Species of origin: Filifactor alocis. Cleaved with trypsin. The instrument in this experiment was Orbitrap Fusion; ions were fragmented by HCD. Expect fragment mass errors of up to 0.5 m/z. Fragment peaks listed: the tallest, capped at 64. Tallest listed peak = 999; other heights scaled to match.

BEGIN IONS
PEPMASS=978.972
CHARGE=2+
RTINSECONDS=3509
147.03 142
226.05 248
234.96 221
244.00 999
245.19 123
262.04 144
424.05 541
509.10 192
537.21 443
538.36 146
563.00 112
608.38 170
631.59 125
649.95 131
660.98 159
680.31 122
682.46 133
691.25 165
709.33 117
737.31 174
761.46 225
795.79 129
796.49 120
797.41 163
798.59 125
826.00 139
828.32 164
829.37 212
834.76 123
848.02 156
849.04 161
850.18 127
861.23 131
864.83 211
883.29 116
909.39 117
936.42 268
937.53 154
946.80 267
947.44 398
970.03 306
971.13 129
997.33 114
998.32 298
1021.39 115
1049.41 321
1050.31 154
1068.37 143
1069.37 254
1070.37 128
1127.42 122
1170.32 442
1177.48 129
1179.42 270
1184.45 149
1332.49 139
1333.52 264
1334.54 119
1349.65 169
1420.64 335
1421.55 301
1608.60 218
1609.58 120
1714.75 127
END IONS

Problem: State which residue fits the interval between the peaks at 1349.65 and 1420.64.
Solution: Spacing 70.99 -> alanine (A), residue mass 71.04.

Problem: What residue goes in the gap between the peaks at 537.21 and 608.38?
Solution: Taking the difference yields 71.17, in agreement with alanine (A), residue mass 71.04.

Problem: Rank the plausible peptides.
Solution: DNGHIAEQAIM[Oxidation]TTDTVPK
Probability: 99%

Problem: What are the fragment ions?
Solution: 147.03 -> y1+, 244.00 -> y2+, 761.46 -> y7+, 1021.39 -> y9+, 1349.65 -> y12+, 1420.64 -> y13+, 424.05 -> b4+, 537.21 -> b5+, 608.38 -> b6+, 737.31 -> b7+, 936.42 -> b9+, 1049.41 -> b10+, 226.05 -> y2-H2O+, 1179.42 -> b11-NH3+, 509.10 -> a5+, 709.33 -> a7+, 970.03 -> precursor-H2O++, 538.36 -> b5+ isotope, 937.53 -> b9+ isotope, 1050.31 -> b10+ isotope, 1421.55 -> y13+ isotope